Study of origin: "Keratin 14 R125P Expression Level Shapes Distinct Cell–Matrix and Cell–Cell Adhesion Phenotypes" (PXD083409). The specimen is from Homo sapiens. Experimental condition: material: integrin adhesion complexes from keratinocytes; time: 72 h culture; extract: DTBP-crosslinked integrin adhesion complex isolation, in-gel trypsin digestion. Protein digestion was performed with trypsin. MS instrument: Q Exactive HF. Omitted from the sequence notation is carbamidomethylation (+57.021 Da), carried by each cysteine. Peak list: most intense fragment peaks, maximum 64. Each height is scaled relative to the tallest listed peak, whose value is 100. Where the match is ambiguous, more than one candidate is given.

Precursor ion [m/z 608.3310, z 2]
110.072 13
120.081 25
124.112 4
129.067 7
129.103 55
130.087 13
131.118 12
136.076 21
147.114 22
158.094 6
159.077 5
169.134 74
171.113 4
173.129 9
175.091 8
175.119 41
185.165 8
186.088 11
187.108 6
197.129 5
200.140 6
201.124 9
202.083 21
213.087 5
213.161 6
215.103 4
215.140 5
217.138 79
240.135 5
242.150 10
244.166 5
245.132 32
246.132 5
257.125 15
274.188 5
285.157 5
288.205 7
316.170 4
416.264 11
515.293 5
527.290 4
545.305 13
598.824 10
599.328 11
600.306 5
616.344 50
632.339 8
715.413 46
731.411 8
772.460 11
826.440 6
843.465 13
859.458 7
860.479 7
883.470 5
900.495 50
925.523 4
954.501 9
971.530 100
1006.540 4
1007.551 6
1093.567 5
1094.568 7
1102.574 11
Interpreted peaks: 175.119: y(1) | 288.205: y(2) | 416.264: y(3) | 545.305: y(4) | 616.344: y(5) | 715.413: y(6) | 843.465: y(7) | 900.495: y(8) | 971.530: y(9) | 1102.574: y(10) | 245.132: b(2) | 316.170: b(3) | 158.094: y(1)-NH3 | 527.290: y(4)-H2O | 826.440: y(7)-NH3 | 883.470: y(8)-NH3 | 954.501: y(9)-NH3 | 217.138: a(2) | 599.328: p-H2O++ | 129.067: int. AG | 171.113: int. VA | 186.088: int. GQ | 242.150: int. QL | 257.125: int. AGQ | 285.157: int. GQV
First choice: LMAGQVAEQLR - high, 99%
Molecular formula: C51H90N16O16S | Backbone bonds with an ion: 10 of 10 | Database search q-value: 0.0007 | Source protein: Laminin subunit beta-3 (LAMB3, Q13751) | Residues: 830-840 | Organism: Homo sapiens | Precursor neutral mass: 1214.647 Da | Order taken from the database: none